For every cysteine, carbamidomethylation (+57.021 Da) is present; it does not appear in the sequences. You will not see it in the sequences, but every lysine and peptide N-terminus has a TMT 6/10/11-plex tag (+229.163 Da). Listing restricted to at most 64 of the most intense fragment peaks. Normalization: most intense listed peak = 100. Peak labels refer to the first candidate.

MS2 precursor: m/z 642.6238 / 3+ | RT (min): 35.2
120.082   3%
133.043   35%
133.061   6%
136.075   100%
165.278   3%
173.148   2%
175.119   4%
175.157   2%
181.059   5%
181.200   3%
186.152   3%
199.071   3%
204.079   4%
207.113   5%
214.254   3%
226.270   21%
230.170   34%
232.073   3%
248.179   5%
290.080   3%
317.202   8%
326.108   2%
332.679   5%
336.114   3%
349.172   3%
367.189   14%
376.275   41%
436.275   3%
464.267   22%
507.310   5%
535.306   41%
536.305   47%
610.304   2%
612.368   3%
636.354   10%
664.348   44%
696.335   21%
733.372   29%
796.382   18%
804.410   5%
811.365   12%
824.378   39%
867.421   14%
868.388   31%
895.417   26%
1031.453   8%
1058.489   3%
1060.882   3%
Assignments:
imm(F) 120.082
imm(C(cam)) 133.043
imm(Y) 136.075
internal CA-CO 204.079
cleaved tag 230.170
internal CA 232.073
internal EC 290.080
b1 317.202
y1 376.275
a2 436.275
b2 464.267
a3 507.310
b3 535.306
y2 536.305
a4 636.354
b4 664.348
y3 696.335
a5 796.382
y4 811.365
b5 824.378
a6 867.421
y5 868.388
b6 895.417
y6 1031.453
b7 1058.489
Leading candidate: SFAECAYGDCCK
Reliability: very high, 99%
Error: -1.4 ppm; Explained intensity: 81%; Bonds covered: 11 of 11; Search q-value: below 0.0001; Protein: Disintegrin and metalloproteinase domain-containing protein 9 (ADAM9, Q13443); Species: Homo sapiens; Measured neutral mass: 1924.850 Da; Residues the ladder does not order: none

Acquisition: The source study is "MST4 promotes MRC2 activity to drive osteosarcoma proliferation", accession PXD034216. The analysed material came from Homo sapiens. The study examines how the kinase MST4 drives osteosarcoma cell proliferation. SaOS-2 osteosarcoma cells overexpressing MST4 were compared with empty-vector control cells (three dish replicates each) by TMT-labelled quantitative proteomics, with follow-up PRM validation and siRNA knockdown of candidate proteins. The sample: strain: SaOS-2; material: osteosarcoma cells; tmt mix: MST4 overexpression and empty vector control, three replicates each. Proteins were cut into peptides with trypsin. Instrument: Orbitrap Fusion, HCD.